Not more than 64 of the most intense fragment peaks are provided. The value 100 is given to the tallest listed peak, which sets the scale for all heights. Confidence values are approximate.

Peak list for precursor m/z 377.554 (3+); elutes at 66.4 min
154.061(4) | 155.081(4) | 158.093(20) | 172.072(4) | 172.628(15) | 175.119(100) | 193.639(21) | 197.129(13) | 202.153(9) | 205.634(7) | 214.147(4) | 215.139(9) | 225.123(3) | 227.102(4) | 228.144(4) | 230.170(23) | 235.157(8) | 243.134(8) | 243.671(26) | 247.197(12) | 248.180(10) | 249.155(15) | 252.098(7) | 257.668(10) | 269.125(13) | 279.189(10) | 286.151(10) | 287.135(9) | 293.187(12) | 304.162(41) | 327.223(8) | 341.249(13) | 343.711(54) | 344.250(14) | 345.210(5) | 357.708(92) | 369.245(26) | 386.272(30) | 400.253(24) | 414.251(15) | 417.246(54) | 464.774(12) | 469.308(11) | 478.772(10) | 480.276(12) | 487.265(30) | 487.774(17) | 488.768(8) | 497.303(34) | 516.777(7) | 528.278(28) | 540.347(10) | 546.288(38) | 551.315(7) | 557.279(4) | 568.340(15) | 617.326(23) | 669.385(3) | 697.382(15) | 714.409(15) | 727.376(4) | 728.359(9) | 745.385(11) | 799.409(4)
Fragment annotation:
158.09,y1-NH3+
175.12,y1+
193.64,b1++
215.14,int. EI-CO
225.12,int. EI-H2O
230.17,tag ion
243.13,int. EI
249.16,b2-NH3++
257.67,b2++
286.15,y2-H2O+
287.14,y2-NH3+
293.19,b3++
304.16,y2+
357.71,b4++
386.27,b1+
414.25,b5++
417.25,y3+
478.77,b6++
497.30,b2-NH3+
528.28,y4-H2O+
546.29,y4+
568.34,b3-NH3+
617.33,y5+
697.38,b4-NH3+
714.41,b4+
727.38,y6-H2O+
728.36,y6-NH3+
745.39,y6+
Proposed peptide: [+229.1629]-RQAEIER
Assignment confidence: 99%
Modified residues: a TMT 6/10/11-plex tag on the N-terminus | Calculated monoisotopic mass: 1129.6407 Da | Bonds covered: 6 of 6 | Organism: Homo sapiens | Residues the ladder does not order: none

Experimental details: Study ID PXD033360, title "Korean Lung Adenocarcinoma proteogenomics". The sample was sourced from Homo sapiens. Cryo-pulverized tissue lysed in 8 M urea, reduced, alkylated, LysC/trypsin digested, TMT 10-plex labelled, high-pH reversed-phase fractionated (24 fractions), nanoLC C18 50 cm, 180 min gradient, Q Exactive DDA HCD. Experimental condition: material: lung tissue; clinical group: never-smoker lung adenocarcinoma without EGFR or ALK alteration; extract: tryptic peptides, high-pH reversed-phase fraction, global proteome; fraction: 10. For digestion, trypsin was used. Instrument used: Q Exactive. Fragmentation used: HCD.